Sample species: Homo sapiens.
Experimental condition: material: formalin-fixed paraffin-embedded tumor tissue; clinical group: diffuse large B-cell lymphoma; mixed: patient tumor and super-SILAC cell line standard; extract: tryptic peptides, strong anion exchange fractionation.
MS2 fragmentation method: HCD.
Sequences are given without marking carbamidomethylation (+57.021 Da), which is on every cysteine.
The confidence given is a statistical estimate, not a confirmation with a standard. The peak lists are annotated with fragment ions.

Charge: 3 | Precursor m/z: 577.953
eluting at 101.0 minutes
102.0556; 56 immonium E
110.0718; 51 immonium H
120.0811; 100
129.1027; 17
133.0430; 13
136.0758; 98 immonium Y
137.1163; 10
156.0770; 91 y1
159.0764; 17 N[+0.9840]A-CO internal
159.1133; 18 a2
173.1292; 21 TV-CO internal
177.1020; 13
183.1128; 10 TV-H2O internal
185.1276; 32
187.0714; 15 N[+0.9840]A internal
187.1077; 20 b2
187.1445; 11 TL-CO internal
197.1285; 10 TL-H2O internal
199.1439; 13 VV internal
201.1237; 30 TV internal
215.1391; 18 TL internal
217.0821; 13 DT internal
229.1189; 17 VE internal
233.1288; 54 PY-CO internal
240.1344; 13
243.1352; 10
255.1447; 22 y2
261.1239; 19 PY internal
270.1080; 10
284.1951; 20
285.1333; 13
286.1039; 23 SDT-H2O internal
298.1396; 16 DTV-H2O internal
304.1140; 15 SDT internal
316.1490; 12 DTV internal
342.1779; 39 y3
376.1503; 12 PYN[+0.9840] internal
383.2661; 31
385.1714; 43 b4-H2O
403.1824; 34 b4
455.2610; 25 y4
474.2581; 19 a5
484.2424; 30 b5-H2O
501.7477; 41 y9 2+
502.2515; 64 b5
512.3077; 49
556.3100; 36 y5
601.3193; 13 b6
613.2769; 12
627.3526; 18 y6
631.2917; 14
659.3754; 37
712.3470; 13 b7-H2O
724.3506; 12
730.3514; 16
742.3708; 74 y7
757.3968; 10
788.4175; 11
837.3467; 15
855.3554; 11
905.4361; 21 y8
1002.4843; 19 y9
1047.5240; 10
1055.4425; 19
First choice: VSDTVVEPYN[+0.9840]ATLSVH, 99%
Calculated mass: 1730.8363 Da | Intensity explained: 70% | Backbone bonds with an ion: 13 of 15 | Order not fixed by the main ion series: V1-S2, D3-T4